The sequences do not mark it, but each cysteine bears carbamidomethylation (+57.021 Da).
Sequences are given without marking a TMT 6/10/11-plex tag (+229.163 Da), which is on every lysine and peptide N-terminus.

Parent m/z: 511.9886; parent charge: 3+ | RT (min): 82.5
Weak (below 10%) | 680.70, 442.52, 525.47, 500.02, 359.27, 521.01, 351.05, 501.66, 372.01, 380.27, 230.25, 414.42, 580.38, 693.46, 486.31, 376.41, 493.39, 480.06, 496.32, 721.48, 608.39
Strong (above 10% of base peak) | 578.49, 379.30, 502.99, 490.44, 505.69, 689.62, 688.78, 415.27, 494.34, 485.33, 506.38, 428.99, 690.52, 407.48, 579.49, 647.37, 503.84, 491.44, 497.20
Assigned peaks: 379.30 -> y3 +FGR | 494.34 -> y4 +D | 608.39 -> y5 +N | 721.48 -> y6 +I | 407.48 -> b3^2 +KLL | 521.01 -> b5^2 +IN | 578.49 -> b6^2 +D | 680.70 -> b8^2 +FG | 506.38 -> p-18^3 | 380.27 -> y3 isotope
Sequences that fit:
#1 KLLINDFGR (99%)
Molecular formula: C65[13C]8H122N16[15N]2O17; Calculated mass: 1532.9444 Da; Precursor mass error: -0.3 ppm; Explained intensity: 39%; Bond coverage: 5 of 8; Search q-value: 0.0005; Taxon: Homo sapiens; Observed mass: 1532.944 Da

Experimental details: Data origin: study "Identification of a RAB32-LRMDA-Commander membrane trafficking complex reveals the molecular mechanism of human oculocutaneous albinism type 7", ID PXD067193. Sampled organism(s): Homo sapiens. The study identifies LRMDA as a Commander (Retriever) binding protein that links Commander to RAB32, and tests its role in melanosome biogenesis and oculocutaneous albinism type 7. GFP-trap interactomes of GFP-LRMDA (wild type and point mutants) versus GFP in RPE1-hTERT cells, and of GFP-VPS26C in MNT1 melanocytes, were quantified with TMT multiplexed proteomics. GFP-trap pulldowns from stably transduced cells; on-bead reduction, alkylation, trypsin digestion; TMT 10plex/TMTpro16 labelling, pooling, high-pH RP fractionation; nano-LC Orbitrap Fusion SPS-MS3 data-dependent acquisition; Proteome Discoverer quantification. Sample details: material: GFP-trap pulldown from cultured cells; treatment: GFP-trap pull-down; method: TMT 10plex, high-pH fractionated, SPS-MS3, Proteome Discoverer result file. Proteolytic enzyme: trypsin. Fragmentation method: CID. Expect fragment mass errors of up to 0.5 m/z.